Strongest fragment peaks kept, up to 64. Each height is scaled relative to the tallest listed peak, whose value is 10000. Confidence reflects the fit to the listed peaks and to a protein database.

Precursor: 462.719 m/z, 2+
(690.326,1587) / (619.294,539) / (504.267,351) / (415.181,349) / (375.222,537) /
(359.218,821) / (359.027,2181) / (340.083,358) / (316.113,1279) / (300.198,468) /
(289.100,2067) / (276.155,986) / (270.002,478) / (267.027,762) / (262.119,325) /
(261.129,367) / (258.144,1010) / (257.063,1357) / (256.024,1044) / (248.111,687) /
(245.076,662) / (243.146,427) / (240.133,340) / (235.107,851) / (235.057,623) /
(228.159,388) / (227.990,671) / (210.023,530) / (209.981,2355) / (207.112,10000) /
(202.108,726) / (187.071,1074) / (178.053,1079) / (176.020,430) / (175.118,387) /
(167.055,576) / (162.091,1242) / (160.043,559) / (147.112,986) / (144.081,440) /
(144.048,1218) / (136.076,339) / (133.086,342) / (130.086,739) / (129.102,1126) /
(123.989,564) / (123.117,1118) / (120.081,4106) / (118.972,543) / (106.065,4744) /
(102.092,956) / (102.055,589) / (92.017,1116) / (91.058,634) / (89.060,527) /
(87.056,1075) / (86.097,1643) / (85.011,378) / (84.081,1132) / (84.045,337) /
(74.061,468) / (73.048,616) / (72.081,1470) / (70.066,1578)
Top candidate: SFADEVEK
Match confidence: 99%
PTMs: none | Elemental formula: C40H61N9O16 | Calculated monoisotopic mass: 923.4236 Da | Cleavages seen: 6 of 7 | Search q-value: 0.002 | Protein: 2-isopropylmalate synthase (leuA, I7GGA0) | Neutral mass: 923.423 Da | Residues the ladder does not order: S1-F2
Peak labels:
mz,ion
207.112,a2+
120.081,immonium F
690.326,y6+
72.081,immonium V
316.113,int. ADE
84.081,immonium K-NH3
129.102,y1-H2O+
258.144,y2-H2O+
147.112,y1+
276.155,y2+
235.107,b2+
130.086,y1-NH3+
102.055,immonium E
619.294,y5+
375.222,y3+
504.267,y4+
415.181,int. ADEV
84.045,immonium E-H2O

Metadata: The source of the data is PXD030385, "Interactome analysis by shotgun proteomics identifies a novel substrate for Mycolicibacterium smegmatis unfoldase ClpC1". The sample analysed here came from Mycolicibacterium smegmatis MC2 155. Protein digestion was performed with trypsin. Spectrometer: Q Exactive.